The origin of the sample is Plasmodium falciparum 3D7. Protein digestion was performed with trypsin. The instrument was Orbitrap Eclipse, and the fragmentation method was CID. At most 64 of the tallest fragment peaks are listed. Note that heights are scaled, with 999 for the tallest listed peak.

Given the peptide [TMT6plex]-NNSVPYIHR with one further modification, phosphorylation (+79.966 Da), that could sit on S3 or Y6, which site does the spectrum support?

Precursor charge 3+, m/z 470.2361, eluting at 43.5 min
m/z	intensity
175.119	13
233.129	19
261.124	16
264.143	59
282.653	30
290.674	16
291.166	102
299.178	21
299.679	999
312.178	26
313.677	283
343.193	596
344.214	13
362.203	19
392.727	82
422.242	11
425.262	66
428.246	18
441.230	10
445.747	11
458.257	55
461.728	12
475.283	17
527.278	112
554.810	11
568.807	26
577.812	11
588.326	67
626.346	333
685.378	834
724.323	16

[TMT6plex]-NNS[Phospho]VPYIHR, with S3 as the site. For y5^2 at 343.193, y6^2 at 392.727 and y5 at 685.378, S3 gives a match and placement on Y6 gives none.

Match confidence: 0.99
What each peak is:
685.38  y5
343.19  y5^2
626.35  b4-98
527.28  b3-98
392.73  y6^2
588.33  y4
425.26  y3
458.26  b2
568.81  b8-98^2
312.18  y2
233.13  PY-28 internal
724.32  b4
261.12  PY internal
175.12  y1
344.21  b1
441.23  b2-17